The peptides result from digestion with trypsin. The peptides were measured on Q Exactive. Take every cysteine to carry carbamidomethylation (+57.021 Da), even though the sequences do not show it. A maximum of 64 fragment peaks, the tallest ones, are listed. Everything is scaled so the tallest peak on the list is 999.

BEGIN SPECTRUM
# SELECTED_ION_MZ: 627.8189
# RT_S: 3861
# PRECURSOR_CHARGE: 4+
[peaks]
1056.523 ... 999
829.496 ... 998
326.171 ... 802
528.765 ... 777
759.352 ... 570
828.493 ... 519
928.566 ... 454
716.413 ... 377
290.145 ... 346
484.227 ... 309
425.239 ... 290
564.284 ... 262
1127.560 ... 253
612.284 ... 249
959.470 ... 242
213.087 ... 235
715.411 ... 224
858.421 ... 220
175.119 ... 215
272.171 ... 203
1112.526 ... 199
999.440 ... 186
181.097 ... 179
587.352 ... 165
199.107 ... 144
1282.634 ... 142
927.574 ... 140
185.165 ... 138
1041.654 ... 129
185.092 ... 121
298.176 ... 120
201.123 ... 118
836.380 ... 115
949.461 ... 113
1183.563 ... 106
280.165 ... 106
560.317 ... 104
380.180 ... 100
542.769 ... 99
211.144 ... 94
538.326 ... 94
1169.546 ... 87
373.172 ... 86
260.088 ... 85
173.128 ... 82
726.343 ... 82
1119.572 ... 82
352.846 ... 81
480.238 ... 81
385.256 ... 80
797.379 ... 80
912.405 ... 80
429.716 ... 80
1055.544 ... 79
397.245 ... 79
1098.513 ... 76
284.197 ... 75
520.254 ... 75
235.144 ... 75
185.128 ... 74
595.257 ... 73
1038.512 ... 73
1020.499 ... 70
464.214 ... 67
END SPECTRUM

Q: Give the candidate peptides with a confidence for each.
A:
  VALSGDLKDGYYVAPTVFQGHN[Deamidated]R (confidence 0.99)

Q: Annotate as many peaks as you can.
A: y1 = 175.119, y2 = 290.145, y4 = 484.227, y5 = 612.284, y6 = 759.352, y6++ = 380.180, y7 = 858.421, y7++ = 429.716, y8 = 959.470, y8++ = 480.238, y9 = 1056.523, y9++ = 528.765, y9+++ = 352.846, y10 = 1127.560, y10++ = 564.284, b3 = 284.197, b11 = 1119.572, b12 = 1282.634, y5-NH3 = 595.257, y9-H2O = 1038.512, y9-NH3++ = 520.254, internal-LS-CO = 173.128, internal-PT-H2O = 181.097, internal-AL = 185.128, internal-PT = 199.107, internal-LS = 201.123, internal-SGD = 260.088, internal-PTV-H2O = 280.165, internal-PTV = 298.176, internal-LSGD = 373.172, internal-KDGY = 464.214

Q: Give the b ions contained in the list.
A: b3, b11 and b12.

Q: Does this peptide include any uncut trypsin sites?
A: Missed cleavage count: 1; located after K8.

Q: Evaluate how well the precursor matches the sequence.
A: Theory gives m/z 627.8184; the error is then +0.8 ppm.